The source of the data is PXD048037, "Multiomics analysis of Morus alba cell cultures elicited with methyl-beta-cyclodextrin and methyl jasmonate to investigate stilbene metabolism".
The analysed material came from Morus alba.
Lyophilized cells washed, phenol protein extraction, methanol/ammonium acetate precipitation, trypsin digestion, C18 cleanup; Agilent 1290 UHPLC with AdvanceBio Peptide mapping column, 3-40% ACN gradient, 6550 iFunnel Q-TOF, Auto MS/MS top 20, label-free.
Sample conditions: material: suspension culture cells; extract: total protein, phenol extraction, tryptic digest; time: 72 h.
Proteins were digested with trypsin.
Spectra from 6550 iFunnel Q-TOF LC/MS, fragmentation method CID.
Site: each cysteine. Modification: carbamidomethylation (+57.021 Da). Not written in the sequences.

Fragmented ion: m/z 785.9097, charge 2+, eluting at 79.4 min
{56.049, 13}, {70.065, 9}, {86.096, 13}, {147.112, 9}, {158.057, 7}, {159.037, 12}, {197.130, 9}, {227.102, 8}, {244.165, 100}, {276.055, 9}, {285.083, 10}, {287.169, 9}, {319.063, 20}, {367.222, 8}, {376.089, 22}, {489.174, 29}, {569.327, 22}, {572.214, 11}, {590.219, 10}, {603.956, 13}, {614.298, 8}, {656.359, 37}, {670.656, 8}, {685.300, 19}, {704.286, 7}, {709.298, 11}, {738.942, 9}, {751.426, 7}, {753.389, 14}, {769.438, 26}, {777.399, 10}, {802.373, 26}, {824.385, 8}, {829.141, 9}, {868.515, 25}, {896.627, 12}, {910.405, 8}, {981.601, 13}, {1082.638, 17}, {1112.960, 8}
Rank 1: [Carbamyl]-DCGLTIVLSPEVPK (90%)
Bond coverage: 10 of 13
Order not shown by the fragments: C2-G3, P10-V12
Ions assigned: 244.165 [y2]; 656.359 [y6]; 489.174 [b4]; 802.373 [b7]; 769.438 [y7]; 868.515 [y8]; 569.327 [y5]; 376.089 [b3]; 685.300 [b6-H2O]; 1082.638 [y10]; 86.096 [immonium L/I]; 981.601 [y9]; 159.037 [b1]; 572.214 [b5-H2O]; 590.219 [b5]; 777.399 [precursor-NH3++]; 70.065 [immonium P]; 147.112 [y1]; 227.102 [internal-PE]; 751.426 [y7-H2O]